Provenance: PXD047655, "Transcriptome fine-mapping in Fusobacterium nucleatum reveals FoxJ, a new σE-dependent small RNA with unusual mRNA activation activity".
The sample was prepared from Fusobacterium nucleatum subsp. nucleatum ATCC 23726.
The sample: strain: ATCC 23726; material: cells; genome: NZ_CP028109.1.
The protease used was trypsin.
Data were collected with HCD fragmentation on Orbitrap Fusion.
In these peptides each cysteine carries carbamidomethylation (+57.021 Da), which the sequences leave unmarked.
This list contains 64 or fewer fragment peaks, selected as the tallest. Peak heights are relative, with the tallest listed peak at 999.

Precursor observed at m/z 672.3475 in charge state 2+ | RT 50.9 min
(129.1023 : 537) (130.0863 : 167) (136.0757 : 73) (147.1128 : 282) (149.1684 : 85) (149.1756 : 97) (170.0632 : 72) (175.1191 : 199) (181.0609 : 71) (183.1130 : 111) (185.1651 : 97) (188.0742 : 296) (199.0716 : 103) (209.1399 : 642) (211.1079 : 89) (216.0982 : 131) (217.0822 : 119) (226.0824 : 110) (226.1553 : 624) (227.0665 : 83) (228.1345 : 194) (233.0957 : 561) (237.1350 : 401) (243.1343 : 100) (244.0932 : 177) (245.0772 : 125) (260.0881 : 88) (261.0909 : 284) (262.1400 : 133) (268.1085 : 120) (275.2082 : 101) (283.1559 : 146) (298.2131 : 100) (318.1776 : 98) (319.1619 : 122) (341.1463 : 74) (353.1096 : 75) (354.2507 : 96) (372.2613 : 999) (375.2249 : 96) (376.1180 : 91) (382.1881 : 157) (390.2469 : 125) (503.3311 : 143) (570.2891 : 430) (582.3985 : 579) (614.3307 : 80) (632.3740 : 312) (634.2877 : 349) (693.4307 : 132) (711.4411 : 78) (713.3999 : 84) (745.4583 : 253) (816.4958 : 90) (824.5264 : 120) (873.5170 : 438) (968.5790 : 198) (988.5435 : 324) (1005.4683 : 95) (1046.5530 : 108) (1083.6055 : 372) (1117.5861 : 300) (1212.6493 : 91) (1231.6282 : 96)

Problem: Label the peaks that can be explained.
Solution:
- 147.1128: y1
- 275.2082: y2
- 372.2613: y3
- 582.3985: y5
- 711.4411: y6
- 824.5264: y7
- 968.5790: y9
- 1083.6055: y10
- 1212.6493: y11
- 261.0909: b2
- 376.1180: b3
- 129.1023: y1-H2O
- 130.0863: y1-NH3
- 354.2507: y3-H2O
- 693.4307: y6-H2O
- 233.0957: a2
- 260.0881: internal DGS

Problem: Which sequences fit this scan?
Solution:
1) MEDGSLEPLPKK, high
Likely also present: INEDGAIEISKR, charge 2, m/z 672.86; its peaks: y1 175.1191, b2 228.1345, y3 390.2469, y4 503.3311, y5 632.3740, y6 745.4583, y7 816.4958, y8 873.5170, y9 988.5435, y10 1117.5861, y11 1231.6282